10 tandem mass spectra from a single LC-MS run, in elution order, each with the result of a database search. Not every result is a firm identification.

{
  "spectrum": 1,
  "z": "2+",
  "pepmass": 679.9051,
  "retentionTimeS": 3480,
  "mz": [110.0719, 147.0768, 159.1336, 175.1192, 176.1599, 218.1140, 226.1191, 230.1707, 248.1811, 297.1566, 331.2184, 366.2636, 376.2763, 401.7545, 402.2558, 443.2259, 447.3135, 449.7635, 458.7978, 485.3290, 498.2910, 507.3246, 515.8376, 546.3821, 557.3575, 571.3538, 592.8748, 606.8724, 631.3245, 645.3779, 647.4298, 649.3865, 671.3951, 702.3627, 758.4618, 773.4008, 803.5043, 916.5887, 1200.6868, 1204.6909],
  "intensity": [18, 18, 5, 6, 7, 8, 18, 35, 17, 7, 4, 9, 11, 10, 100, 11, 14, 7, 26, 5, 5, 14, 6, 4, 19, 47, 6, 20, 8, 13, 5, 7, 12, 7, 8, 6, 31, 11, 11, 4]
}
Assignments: [(147.0768, "y1 +Q"), (218.1140, "y2 +A"), (443.2259, "y4 +PQ"), (331.2184, "b1 +[+229.1629]-T"), (803.5043, "b3 +K[+229.1629]D"), (916.5887, "b4 +L"), (458.7978, "b4++"), (507.3246, "b5++ +P"), (571.3538, "b6++ +Q"), (606.8724, "b7++ +A"), (671.3951, "precursor-NH3++"), (297.1566, "internal-PQA"), (230.1707, "intact tag")]
Rank 1: [+229.1629]-TK[+229.1629]DLPQAQ
Confidence: high, 99%
Next best: nothing close
Calculated mass: 1357.7971 Da; Measured neutral mass: 1357.796 Da

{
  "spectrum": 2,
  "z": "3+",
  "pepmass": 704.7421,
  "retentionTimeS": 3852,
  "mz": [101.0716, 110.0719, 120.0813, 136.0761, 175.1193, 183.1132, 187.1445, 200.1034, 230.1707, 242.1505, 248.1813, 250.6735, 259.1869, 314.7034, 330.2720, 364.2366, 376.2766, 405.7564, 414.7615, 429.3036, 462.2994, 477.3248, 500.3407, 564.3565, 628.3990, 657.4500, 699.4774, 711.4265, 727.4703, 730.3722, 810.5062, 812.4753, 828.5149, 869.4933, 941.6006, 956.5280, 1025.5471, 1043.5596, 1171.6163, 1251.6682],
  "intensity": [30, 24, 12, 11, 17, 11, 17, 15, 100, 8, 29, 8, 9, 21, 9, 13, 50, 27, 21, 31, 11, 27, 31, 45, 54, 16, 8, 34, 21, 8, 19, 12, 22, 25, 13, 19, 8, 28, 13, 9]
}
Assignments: [(376.2766, "y1 +K[+229.1629]"), (477.3248, "y2 +T"), (564.3565, "y3 +S"), (711.4265, "y4 +F"), (812.4753, "y5 +T"), (869.4933, "y6 +G"), (956.5280, "y7 +S"), (1043.5596, "y8 +S"), (1171.6163, "y9 +Q"), (429.3036, "b2 +K[+229.1629]A"), (500.3407, "b3 +A"), (250.6735, "b3++"), (628.3990, "b4 +Q"), (314.7034, "b4++"), (727.4703, "b5 +V"), (364.2366, "b5++"), (828.5149, "b6 +T"), (414.7615, "b6++"), (941.6006, "b7 +I"), (1025.5471, "y8-H2O"), (810.5062, "b6-H2O"), (405.7564, "b6-H2O++"), (462.2994, "b7-H2O++"), (330.2720, "a1"), (699.4774, "a5"), (200.1034, "internal-AQ"), (242.1505, "internal-IQ"), (101.0716, "imm(Q)"), (120.0813, "imm(F)"), (230.1707, "intact tag")]
Rank 1: K[+229.1629]AAQVTIQSSGTFSTK[+229.1629]
Confidence: fairly high, 90%
Next best: [+229.1629]-KAAQVTIQSSGTFSTK[+229.1629] (very low, 5%)
Localization is not certain.
Calculated mass: 2111.1992 Da; Measured neutral mass: 2111.204 Da

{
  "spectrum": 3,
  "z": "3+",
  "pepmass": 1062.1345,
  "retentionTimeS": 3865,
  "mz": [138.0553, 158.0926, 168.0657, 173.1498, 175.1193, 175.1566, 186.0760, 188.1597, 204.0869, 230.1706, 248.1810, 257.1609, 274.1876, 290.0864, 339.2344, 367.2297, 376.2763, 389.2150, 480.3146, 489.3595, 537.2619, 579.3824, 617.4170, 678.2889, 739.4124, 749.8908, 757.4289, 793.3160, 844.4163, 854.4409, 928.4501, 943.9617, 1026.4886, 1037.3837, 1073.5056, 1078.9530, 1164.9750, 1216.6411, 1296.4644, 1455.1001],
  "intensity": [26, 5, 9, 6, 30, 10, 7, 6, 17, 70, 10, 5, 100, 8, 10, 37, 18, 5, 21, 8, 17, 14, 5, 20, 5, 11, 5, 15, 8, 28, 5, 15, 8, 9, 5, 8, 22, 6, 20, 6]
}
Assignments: [(175.1193, "y1 +R"), (274.1876, "y2 +V"), (389.2150, "y3 +D"), (678.2889, "y5 +C[+57.0215]E"), (793.3160, "y6 +D"), (1037.3837, "y8 +ED"), (1296.4644, "y11 +GSD"), (1078.9530, "y16++"), (1164.9750, "y18++ +GD"), (367.2297, "b1 +[+229.1629]-H"), (480.3146, "b2 +L"), (579.3824, "b3 +V"), (739.4124, "b4 +C[+57.0215]"), (854.4409, "b5 +N[+0.9840]"), (1026.4886, "b7 +GD"), (749.8908, "b9++ +K[+229.1629]D"), (943.9617, "b12++ +C[+57.0215]LD"), (1073.5056, "b15++ +GSD"), (1455.1001, "b21++"), (158.0926, "y1-NH3"), (257.1609, "y2-NH3"), (339.2344, "a1"), (230.1706, "intact tag")]
Rank 1: [+229.1629]-HLVC[+57.0215]N[+0.9840]GDK[+229.1629]DC[+57.0215]LDGSDEDDC[+57.0215]EDVR at M+2
Confidence: fairly high, 90%
Next best: nothing close
Calculated mass: 3181.3640 Da; Measured neutral mass: 3183.382 Da (M+2 peak)

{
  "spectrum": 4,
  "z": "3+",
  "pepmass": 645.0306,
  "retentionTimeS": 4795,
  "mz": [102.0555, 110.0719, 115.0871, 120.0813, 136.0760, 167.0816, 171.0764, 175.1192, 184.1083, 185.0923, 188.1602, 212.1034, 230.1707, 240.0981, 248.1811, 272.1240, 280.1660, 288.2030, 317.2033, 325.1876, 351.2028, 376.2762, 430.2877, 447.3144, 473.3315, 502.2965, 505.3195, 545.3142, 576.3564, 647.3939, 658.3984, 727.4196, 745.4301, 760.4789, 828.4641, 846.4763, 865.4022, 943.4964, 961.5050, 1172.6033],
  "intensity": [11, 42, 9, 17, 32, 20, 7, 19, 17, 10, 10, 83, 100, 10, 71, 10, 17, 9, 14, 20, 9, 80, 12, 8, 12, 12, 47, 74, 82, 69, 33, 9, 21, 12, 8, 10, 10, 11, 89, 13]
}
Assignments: [(376.2762, "y1 +K[+229.1629]"), (505.3195, "y2 +E"), (576.3564, "y3 +A"), (647.3939, "y4 +A"), (760.4789, "y5 +L"), (317.2033, "b1 +[+229.1629]-S"), (430.2877, "b2 +L"), (545.3142, "b3 +D"), (658.3984, "b4 +L"), (745.4301, "b5 +S"), (846.4763, "b6 +T"), (961.5050, "b7 +D"), (1172.6033, "b9 +PN"), (280.1660, "y3-NH3++"), (727.4196, "b5-H2O"), (828.4641, "b6-H2O"), (943.4964, "b7-H2O"), (184.1083, "internal-PN-CO"), (212.1034, "internal-PN"), (272.1240, "internal-AAE"), (325.1876, "internal-PNL"), (102.0555, "imm(E)"), (230.1707, "intact tag")]
Rank 1: [+229.1629]-SLDLSTDPNLAAEK[+229.1629] at M+1
Confidence: high, 99%
Next best: nothing close
Calculated mass: 1931.0617 Da; Measured neutral mass: 1932.070 Da (M+1 peak)

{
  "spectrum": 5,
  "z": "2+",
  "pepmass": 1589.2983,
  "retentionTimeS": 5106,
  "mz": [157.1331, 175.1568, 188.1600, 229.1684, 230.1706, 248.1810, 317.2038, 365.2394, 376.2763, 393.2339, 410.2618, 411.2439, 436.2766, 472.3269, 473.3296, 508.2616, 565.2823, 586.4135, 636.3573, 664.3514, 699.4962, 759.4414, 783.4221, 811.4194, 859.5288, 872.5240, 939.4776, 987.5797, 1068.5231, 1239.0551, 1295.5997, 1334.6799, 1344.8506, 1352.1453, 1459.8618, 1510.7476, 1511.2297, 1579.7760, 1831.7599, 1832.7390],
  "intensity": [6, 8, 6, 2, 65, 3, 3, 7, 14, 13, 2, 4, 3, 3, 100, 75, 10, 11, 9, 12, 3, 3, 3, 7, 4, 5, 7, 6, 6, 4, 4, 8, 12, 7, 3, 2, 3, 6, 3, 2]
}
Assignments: [(376.2763, "y1 +K[+229.1629]"), (473.3296, "y2 +P"), (586.4135, "y3 +L"), (699.4962, "y4 +L"), (859.5288, "y5 +C[+57.0215]"), (987.5797, "y7 +GA"), (1344.8506, "y8 +K[+229.1629]"), (1459.8618, "y9 +D"), (1334.6799, "y19++"), (393.2339, "b1 +[+229.1629]-Y"), (508.2616, "b2 +N[+0.9840]"), (565.2823, "b3 +G"), (664.3514, "b4 +V"), (811.4194, "b5 +F"), (939.4776, "b6 +Q"), (1068.5231, "b7 +E"), (1831.7599, "b13"), (1239.0551, "b17++"), (1295.5997, "b18++ +L"), (1352.1453, "b19++ +L"), (365.2394, "a1"), (636.3573, "a4"), (783.4221, "a5"), (1579.7760, "precursor-NH3++"), (230.1706, "intact tag")]
Rank 1: [+229.1629]-YN[+0.9840]GVFQEC[+57.0215]C[+57.0215]QAEDK[+229.1629]GAC[+57.0215]LLPK[+229.1629] at M+2
Confidence: fairly high, 90%
Next best: nothing close
Calculated mass: 3174.5757 Da; Measured neutral mass: 3176.582 Da (M+2 peak)

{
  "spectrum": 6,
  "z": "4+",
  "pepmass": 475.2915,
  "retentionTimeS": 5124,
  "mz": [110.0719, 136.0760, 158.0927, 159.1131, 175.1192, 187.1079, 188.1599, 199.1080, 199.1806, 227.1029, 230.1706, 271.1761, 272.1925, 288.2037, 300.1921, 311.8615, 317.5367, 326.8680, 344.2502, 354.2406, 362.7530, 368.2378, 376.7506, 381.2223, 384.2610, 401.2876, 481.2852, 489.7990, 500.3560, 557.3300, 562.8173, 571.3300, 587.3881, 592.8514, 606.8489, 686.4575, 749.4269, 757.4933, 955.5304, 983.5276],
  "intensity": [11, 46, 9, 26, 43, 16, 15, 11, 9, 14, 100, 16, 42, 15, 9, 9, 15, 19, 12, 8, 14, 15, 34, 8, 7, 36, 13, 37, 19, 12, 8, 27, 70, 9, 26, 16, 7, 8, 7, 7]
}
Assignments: [(983.5276, "y8"), (757.4933, "b5"), (230.1706, "intact tag")]
Rank 1: [+229.1629]-SLILTRSTFAGSGK[+229.1629] at M+2
Confidence: low, 45%
Next best: [+229.1629]-PIQSNGPIIAYILLR at M+1 (very low, 10%); none of these (low, 45%)
The fragments do not clearly separate these candidates.
Measured neutral mass: 1897.137 Da (M+2 peak)

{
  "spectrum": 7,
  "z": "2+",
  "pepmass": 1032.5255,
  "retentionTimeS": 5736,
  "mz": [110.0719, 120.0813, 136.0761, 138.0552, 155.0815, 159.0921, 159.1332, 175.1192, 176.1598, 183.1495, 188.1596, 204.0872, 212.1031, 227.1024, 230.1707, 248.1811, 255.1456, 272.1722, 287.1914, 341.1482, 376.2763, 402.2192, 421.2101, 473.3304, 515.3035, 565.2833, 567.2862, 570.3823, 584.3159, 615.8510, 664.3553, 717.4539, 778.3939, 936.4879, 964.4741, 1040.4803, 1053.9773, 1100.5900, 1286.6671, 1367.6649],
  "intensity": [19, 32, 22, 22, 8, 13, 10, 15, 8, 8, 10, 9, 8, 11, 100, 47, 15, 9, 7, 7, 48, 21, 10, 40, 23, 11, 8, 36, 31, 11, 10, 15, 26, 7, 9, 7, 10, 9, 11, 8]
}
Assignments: [(175.1192, "y1 +R"), (272.1722, "y2 +P"), (584.3159, "y6"), (1100.5900, "y10"), (1286.6671, "y11 +W"), (287.1914, "b1 +[+229.1629]-G"), (402.2192, "b2 +N[+0.9840]"), (565.2833, "b3 +Y"), (664.3553, "b4 +V"), (778.3939, "b5 +N"), (964.4741, "b6 +W"), (1367.6649, "b9 +FQQ"), (255.1456, "y2-NH3"), (567.2862, "y6-NH3"), (936.4879, "y9-NH3"), (120.0813, "imm(F)"), (136.0761, "imm(Y)"), (159.0921, "imm(W)"), (230.1707, "intact tag")]
Rank 1: [+229.1629]-GN[+0.9840]YVNWFQQIPGSAPR
Confidence: fairly high, 90%
Next best: nothing close
Calculated mass: 2063.0428 Da; Measured neutral mass: 2063.036 Da

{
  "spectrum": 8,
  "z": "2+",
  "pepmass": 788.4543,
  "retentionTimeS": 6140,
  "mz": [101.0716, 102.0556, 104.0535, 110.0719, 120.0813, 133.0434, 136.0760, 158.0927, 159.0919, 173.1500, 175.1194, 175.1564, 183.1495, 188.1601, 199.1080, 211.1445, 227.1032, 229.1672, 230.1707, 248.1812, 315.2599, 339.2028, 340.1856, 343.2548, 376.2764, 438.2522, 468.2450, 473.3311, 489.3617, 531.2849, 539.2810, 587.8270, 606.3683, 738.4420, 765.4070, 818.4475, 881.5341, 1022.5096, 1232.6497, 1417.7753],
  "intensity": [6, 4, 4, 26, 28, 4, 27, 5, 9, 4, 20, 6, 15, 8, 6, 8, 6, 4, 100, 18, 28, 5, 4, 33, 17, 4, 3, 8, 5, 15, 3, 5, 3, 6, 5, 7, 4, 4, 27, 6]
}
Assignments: [(175.1194, "y1 +R"), (765.4070, "y7"), (1022.5096, "y9 +QE"), (1232.6497, "y11 +PI"), (343.2548, "b1 +[+229.1629]-L"), (881.5341, "b6"), (158.0927, "y1-NH3"), (315.2599, "a1"), (339.2028, "internal-PIQ"), (468.2450, "internal-PIQE"), (539.2810, "internal-PIQEA"), (101.0716, "imm(Q)"), (102.0556, "imm(E)"), (104.0535, "imm(M)"), (120.0813, "imm(F)"), (230.1707, "intact tag")]
Rank 1: [+229.1629]-LPIQEAFLGAMR at M+1
Confidence: medium, 80%
Next best: none of these (very low, 20%)
Measured neutral mass: 1574.894 Da (M+1 peak)

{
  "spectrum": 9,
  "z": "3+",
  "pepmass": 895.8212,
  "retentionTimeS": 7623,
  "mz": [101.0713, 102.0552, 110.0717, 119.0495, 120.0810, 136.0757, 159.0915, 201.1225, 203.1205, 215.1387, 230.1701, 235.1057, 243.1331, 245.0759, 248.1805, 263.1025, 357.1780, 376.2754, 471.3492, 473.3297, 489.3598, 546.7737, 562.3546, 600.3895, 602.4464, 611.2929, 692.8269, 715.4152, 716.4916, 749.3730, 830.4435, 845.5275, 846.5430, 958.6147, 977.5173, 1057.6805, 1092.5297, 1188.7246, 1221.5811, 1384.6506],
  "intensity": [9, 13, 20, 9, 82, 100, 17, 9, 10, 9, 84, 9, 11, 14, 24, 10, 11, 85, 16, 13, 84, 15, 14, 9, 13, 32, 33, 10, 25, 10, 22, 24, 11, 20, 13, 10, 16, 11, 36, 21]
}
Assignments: [(376.2754, "y1 +K[+229.1629]"), (489.3598, "y2 +I"), (602.4464, "y3 +I"), (716.4916, "y4 +N"), (845.5275, "y5 +E"), (958.6147, "y6 +I"), (1057.6805, "y7 +V"), (1188.7246, "y8 +M"), (471.3492, "b2 +K[+229.1629]L"), (600.3895, "b3 +E"), (715.4152, "b4 +D"), (830.4435, "b5 +D"), (977.5173, "b6 +F"), (1092.5297, "b7 +D"), (546.7737, "b7++"), (1221.5811, "b8 +E"), (611.2929, "b8++"), (1384.6506, "b9 +Y"), (692.8269, "b9++"), (749.3730, "b10++ +I"), (215.1387, "internal-LE-CO"), (235.1057, "internal-DF-CO"), (243.1331, "internal-LE"), (245.0759, "internal-ED"), (263.1025, "internal-DF"), (357.1780, "internal-IEN"), (102.0552, "imm(E)"), (120.0810, "imm(F)"), (136.0757, "imm(Y)"), (230.1701, "intact tag")]
Rank 1: K[+229.1629]LEDDFDEYIMVIENIIK[+229.1629]
Confidence: fairly high, 95%
Next best: nothing close
Calculated mass: 2684.4389 Da; Measured neutral mass: 2684.442 Da

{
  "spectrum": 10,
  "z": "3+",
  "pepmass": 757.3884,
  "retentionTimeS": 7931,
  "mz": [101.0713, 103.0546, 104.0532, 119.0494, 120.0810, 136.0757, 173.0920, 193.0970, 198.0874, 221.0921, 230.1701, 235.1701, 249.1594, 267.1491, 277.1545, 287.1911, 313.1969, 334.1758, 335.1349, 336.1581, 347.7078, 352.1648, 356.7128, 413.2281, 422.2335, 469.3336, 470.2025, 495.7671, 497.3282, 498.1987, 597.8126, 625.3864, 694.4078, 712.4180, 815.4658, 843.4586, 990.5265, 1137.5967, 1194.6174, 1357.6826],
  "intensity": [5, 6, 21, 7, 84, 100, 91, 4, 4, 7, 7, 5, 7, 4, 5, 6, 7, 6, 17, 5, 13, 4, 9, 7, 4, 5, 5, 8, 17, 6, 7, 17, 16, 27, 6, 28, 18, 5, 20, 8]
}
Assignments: [(287.1911, "b1 +[+229.1629]-G"), (497.3282, "b3 +PI"), (625.3864, "b4 +Q"), (712.4180, "b5 +S"), (843.4586, "b6 +M"), (990.5265, "b7 +F"), (1137.5967, "b8 +F"), (1194.6174, "b9 +G"), (1357.6826, "b10 +Y"), (694.4078, "b5-H2O"), (469.3336, "a3"), (815.4658, "a6"), (193.0970, "internal-GY-CO"), (221.0921, "internal-GY"), (249.1594, "internal-YL-CO"), (277.1545, "internal-YL"), (334.1758, "internal-GYL"), (335.1349, "internal-YGN"), (352.1648, "internal-FFG"), (498.1987, "internal-YGNY"), (101.0713, "imm(Q)"), (104.0532, "imm(M)"), (120.0810, "imm(F)"), (136.0757, "imm(Y)"), (230.1701, "intact tag")]
Rank 1: [+229.1629]-GPIQSMFFGYLLYGNYP[+15.9949]G at M+1
Confidence: medium, 70%
Next best: none of these (very low, 30%)
Measured neutral mass: 2269.143 Da (M+1 peak)

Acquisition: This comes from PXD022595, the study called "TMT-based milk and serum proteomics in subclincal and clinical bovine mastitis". Taxonomy: Bos taurus. Naturally occurring bovine mastitis was studied by quantifying milk and serum proteome changes in healthy cows, cows with subclinical mastitis and cows with clinical mastitis. Samples from individual cows were TMT sixplex labelled together with a pooled internal standard and analysed by shotgun LC-MS/MS; these runs are the serum sets. BCA protein assay; 35 µg protein reduced (DTT), alkylated (IAA), acetone-precipitated, trypsin-digested; TMT sixplex labelling with pooled internal standard; DDA LC-MS/MS on Q Exactive. The proteins underwent trypsin digestion. The experiment used Q Exactive as its mass spectrometer.